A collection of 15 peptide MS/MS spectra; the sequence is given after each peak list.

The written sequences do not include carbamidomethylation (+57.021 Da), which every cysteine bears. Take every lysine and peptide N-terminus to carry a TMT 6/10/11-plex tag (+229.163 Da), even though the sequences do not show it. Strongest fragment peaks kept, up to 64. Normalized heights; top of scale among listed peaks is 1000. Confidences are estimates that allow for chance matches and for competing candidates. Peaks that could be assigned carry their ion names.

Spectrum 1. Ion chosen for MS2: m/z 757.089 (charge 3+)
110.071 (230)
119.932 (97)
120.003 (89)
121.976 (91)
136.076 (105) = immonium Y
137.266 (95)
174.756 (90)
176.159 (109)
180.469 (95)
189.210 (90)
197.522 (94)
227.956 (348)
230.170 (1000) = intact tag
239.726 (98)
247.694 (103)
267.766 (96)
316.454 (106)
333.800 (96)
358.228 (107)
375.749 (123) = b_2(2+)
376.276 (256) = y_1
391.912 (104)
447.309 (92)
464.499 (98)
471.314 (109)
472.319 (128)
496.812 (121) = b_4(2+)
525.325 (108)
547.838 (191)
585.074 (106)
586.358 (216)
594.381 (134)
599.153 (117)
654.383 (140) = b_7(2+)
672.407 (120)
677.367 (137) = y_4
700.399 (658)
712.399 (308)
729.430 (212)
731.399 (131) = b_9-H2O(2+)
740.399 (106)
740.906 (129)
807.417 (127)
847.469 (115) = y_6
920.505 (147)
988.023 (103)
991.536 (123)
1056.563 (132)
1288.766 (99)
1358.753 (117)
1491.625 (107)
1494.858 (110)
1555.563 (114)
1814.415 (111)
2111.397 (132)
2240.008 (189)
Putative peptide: YKIETVDDGLGDEK
Reliability: 90%
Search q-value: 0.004

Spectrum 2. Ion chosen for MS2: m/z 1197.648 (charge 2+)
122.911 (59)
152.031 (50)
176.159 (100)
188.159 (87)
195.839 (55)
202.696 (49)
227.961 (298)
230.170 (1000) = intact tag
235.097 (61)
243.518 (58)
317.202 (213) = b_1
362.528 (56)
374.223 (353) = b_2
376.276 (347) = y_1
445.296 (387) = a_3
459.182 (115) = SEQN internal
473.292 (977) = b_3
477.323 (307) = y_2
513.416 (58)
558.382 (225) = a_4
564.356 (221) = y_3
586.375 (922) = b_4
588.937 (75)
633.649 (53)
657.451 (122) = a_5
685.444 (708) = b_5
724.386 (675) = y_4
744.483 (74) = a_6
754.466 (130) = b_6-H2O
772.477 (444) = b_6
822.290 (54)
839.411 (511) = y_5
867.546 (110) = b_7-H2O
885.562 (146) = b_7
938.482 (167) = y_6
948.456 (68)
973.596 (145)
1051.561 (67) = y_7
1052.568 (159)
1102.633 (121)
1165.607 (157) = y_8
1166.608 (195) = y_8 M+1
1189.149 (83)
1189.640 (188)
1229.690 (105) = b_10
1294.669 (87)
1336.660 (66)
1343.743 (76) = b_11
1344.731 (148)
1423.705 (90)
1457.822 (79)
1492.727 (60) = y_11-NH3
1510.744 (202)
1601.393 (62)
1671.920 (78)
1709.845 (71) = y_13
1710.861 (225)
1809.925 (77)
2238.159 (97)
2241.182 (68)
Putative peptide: SGVLVSLSEQNLVDCSTK
Reliability: 99%
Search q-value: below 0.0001

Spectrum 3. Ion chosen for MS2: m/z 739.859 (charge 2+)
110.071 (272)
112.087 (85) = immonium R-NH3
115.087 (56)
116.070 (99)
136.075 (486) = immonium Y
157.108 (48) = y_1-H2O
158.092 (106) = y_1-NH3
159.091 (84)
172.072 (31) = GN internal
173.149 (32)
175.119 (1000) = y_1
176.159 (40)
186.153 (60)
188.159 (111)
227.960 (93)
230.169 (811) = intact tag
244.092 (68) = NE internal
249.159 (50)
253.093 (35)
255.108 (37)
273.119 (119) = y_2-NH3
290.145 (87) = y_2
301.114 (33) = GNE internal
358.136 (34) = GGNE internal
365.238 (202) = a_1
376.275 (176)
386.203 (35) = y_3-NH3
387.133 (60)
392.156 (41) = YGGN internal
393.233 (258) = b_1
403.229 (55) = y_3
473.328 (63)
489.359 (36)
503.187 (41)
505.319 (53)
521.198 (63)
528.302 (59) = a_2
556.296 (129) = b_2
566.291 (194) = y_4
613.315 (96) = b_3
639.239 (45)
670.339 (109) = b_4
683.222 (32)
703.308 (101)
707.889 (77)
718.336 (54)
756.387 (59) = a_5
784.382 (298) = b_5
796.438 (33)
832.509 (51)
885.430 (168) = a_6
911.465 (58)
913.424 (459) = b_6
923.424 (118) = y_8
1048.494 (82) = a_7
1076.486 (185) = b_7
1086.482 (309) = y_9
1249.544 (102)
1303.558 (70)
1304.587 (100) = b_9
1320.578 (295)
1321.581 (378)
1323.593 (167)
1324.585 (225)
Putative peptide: YYGGNEYIDR
Reliability: 99%
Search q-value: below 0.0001

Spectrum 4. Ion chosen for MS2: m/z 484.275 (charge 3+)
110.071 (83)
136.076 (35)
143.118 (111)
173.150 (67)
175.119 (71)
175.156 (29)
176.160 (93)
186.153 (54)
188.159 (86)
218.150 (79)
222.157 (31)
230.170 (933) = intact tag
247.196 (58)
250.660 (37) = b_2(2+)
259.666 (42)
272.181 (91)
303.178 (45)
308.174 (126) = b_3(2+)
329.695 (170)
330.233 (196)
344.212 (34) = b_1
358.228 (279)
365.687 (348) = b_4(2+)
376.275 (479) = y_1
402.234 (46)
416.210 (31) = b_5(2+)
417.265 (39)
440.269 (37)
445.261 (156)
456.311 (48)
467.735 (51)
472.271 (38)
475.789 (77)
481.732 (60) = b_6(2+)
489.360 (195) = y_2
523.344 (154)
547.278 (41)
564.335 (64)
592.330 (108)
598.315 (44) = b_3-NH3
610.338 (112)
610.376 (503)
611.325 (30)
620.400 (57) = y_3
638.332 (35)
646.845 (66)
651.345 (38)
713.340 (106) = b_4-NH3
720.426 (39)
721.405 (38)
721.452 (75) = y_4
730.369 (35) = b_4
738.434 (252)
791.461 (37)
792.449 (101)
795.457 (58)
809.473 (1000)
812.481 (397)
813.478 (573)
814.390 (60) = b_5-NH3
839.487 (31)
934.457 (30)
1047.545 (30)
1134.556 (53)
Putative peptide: NRDDTMLK
Reliability: 99%
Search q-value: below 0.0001

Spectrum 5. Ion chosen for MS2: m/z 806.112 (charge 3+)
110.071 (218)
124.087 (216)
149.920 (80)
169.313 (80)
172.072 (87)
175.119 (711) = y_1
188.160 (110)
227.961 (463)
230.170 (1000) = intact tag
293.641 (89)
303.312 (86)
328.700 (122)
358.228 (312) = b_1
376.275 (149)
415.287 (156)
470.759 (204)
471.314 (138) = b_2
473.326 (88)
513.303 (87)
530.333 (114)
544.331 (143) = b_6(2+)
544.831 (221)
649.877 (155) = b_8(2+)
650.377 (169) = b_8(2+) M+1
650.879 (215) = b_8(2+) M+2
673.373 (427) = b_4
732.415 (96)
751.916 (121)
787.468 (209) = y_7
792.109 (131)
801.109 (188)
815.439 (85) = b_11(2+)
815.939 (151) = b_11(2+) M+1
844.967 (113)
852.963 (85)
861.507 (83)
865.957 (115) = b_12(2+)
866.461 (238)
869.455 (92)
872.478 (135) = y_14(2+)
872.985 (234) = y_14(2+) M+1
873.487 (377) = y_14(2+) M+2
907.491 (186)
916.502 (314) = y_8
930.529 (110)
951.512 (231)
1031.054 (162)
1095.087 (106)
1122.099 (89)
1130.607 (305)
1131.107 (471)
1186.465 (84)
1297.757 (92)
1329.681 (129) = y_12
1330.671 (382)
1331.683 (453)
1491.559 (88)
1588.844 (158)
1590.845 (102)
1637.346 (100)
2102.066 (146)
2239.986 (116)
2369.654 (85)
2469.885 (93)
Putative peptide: QLSDGKPNMAETVAVIER
Reliability: 99%
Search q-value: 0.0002

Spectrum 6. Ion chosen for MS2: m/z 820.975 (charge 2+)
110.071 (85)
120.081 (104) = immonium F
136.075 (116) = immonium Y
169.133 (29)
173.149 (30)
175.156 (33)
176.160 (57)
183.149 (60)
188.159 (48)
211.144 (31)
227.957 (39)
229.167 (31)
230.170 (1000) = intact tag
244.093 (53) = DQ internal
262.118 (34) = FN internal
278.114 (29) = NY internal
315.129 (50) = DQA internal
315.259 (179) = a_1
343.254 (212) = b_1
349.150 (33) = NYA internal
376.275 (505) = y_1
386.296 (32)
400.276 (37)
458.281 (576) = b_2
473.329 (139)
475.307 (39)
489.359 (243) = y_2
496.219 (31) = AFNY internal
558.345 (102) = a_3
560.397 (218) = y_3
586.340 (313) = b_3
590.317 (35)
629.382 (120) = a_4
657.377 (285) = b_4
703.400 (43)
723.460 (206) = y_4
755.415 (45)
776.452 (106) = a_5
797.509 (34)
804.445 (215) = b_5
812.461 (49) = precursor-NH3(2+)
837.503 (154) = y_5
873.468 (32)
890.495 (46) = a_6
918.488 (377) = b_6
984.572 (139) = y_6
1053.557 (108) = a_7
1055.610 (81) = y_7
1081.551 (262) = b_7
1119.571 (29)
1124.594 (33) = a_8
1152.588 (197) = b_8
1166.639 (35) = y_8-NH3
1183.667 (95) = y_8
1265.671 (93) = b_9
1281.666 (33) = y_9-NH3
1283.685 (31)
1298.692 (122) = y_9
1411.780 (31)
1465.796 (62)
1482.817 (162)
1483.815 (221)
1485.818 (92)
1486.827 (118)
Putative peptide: IDQAFNYALK
Reliability: 99%
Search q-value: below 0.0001

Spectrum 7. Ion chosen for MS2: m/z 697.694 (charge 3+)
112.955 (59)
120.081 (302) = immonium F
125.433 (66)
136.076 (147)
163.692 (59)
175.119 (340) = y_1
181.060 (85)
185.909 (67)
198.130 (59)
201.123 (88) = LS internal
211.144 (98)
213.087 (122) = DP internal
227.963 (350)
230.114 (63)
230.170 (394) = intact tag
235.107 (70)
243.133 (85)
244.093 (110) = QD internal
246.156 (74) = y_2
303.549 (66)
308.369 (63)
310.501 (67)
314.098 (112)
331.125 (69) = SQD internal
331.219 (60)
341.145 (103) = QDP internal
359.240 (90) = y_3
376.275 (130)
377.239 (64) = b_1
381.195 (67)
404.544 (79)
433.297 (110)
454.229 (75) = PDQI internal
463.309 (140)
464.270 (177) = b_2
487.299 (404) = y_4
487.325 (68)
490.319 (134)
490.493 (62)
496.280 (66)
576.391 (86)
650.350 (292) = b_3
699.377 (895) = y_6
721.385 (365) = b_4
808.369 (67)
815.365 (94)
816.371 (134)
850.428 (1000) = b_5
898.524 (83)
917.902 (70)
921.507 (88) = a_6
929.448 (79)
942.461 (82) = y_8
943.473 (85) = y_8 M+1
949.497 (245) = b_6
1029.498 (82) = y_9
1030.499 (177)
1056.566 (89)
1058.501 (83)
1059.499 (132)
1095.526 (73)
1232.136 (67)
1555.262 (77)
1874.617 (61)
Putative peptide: FSWAEVLSQDPDQIAR
Reliability: 99%
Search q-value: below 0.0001

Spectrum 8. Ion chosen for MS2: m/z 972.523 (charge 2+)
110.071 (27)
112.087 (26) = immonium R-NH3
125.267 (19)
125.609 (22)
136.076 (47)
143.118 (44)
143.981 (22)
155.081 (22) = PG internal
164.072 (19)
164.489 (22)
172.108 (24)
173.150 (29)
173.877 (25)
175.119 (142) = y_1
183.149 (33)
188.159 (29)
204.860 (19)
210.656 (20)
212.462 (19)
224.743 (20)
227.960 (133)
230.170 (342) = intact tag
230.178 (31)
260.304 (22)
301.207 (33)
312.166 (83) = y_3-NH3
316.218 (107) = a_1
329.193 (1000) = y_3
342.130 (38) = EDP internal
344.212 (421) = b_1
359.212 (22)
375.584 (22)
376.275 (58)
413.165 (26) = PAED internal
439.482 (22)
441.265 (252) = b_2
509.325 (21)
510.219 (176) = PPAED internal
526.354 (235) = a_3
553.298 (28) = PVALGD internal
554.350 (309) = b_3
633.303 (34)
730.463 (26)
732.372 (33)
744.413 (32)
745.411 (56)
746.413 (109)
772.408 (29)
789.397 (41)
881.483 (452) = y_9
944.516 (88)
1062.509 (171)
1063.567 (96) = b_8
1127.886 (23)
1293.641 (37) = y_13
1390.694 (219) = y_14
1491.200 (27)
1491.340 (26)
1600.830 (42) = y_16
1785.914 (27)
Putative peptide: NPIPPAEDPVALGDPGR
Reliability: 90%
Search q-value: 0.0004

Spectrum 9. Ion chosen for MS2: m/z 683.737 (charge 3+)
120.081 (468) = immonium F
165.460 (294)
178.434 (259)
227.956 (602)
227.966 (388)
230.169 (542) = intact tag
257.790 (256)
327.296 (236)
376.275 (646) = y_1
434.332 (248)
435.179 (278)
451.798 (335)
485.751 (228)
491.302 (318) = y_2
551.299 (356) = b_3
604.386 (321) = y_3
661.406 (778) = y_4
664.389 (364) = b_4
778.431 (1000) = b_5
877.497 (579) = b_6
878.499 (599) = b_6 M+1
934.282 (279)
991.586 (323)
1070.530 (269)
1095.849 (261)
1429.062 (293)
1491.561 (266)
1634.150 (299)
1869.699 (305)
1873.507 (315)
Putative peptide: SSFLNVLLGEVGIDK
Reliability: 99%
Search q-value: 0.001

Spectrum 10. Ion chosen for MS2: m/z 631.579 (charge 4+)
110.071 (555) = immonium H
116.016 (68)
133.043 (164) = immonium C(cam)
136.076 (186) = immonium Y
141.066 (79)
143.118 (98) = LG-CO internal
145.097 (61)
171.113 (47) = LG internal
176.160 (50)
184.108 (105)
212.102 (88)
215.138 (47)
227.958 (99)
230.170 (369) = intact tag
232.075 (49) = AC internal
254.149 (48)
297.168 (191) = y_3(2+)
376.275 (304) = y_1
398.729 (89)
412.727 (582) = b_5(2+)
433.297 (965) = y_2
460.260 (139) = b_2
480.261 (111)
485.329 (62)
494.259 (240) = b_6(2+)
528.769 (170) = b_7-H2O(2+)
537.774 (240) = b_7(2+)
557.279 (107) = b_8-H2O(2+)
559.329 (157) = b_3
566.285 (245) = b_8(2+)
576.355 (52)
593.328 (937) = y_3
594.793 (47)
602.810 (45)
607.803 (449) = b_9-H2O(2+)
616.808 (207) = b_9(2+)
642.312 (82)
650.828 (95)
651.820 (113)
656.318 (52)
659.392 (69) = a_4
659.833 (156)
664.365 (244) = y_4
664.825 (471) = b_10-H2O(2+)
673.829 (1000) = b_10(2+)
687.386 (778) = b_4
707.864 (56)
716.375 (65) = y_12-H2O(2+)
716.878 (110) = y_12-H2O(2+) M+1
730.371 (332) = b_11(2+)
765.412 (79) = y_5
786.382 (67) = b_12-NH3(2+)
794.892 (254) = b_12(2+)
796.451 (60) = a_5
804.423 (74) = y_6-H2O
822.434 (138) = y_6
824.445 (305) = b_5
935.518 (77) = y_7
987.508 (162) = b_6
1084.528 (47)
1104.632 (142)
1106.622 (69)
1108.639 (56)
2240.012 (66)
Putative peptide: TEVQHYSGTNIELGTACGK
Reliability: 99%
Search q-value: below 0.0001

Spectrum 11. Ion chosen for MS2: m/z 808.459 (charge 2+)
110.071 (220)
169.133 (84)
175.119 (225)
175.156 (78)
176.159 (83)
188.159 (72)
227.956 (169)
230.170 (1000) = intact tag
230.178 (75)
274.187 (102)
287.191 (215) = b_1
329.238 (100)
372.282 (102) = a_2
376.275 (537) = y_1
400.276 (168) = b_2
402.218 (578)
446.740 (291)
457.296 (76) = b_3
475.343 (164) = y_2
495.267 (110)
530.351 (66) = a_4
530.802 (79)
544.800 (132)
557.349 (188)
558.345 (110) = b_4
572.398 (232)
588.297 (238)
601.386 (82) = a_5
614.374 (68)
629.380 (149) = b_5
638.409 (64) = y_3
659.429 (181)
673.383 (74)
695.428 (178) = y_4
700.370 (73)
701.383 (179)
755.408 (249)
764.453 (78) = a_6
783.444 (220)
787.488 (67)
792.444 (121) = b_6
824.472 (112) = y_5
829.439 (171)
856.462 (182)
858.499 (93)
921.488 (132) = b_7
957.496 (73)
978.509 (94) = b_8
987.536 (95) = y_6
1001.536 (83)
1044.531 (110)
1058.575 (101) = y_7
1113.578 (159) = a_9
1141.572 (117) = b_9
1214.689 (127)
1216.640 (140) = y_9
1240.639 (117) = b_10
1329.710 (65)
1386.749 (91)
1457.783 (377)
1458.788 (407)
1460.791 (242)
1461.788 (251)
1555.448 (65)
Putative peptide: GIGTAYEGYVK
Reliability: 99%
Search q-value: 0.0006

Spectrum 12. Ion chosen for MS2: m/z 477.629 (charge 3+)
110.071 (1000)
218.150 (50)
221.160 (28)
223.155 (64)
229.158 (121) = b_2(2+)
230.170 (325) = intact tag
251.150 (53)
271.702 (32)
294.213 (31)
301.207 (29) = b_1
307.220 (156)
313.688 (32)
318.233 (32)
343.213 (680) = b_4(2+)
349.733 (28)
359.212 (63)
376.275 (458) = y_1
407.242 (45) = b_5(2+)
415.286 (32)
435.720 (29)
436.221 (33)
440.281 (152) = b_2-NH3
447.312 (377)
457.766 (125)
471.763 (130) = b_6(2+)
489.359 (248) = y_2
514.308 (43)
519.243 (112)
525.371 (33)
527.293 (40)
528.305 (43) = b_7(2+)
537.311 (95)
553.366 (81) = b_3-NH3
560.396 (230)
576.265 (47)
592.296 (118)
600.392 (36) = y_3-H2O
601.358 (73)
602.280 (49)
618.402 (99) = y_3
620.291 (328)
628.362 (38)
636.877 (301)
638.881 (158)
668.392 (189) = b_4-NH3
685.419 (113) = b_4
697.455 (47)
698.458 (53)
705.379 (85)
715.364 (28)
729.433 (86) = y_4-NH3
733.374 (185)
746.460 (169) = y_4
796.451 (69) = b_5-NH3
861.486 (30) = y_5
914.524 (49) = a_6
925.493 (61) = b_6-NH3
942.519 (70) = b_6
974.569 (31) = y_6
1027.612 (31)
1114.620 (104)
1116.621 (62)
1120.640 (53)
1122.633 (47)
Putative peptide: ARLDQELK
Reliability: 99%
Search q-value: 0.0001

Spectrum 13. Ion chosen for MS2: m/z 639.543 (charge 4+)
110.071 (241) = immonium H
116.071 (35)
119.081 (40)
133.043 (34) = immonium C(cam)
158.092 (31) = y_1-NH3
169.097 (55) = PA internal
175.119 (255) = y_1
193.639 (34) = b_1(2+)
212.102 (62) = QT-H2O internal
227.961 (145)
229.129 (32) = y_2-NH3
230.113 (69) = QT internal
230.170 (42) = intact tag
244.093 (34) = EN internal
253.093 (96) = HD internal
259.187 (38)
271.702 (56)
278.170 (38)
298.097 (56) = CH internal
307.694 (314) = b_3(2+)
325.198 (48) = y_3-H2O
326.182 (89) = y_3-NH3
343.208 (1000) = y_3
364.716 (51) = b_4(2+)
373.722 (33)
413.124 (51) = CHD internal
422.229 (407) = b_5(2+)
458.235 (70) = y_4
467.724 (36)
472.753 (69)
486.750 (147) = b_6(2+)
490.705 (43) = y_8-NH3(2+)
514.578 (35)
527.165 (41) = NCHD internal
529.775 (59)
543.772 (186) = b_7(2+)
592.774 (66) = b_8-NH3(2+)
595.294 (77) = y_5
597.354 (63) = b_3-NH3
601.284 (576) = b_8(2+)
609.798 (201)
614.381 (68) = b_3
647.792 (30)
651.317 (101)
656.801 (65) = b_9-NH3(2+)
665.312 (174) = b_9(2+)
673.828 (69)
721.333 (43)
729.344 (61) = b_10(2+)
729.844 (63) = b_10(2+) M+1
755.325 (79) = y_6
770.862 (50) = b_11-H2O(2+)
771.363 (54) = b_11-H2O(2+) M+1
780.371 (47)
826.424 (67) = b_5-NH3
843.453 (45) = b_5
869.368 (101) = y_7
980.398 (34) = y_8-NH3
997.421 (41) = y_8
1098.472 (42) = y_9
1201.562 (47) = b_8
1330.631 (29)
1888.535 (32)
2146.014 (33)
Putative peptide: RLDNDENDQQTQNCHDPAR
Reliability: 99%
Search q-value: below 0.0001

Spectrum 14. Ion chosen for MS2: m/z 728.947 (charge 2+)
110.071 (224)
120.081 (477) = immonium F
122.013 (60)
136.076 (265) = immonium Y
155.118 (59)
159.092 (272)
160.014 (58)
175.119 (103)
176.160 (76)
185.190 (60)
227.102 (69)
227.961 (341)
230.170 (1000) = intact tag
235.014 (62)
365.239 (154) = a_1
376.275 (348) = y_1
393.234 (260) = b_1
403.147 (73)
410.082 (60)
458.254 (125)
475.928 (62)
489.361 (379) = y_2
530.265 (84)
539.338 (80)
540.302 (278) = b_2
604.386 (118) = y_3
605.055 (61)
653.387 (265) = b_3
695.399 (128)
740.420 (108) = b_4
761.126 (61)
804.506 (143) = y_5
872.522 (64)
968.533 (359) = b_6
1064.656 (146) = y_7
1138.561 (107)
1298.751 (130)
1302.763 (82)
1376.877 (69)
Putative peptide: YFLSLDLK
Reliability: 99%
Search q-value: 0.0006

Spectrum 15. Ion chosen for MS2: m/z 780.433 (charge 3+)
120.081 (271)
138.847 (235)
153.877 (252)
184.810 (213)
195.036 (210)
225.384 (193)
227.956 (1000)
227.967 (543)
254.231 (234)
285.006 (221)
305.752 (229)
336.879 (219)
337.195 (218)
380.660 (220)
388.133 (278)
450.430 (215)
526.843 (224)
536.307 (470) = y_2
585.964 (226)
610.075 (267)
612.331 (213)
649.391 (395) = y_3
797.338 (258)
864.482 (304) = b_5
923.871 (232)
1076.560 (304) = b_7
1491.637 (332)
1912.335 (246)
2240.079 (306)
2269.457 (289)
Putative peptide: YVVWSPDMSLVALLCK
Reliability: 90%
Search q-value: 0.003

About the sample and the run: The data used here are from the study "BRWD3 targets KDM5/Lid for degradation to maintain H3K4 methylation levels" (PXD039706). The sample material stems from Drosophila melanogaster. The sample: material: embryos; time: 18-24 h after egg laying; extract: anti-HA immunoprecipitation; mixed conditions: BRWD3-HA IP and Oregon-R control IP, 3 replicates each. Protein digestion was performed with trypsin. Which instrument and fragmentation? Orbitrap Fusion and HCD.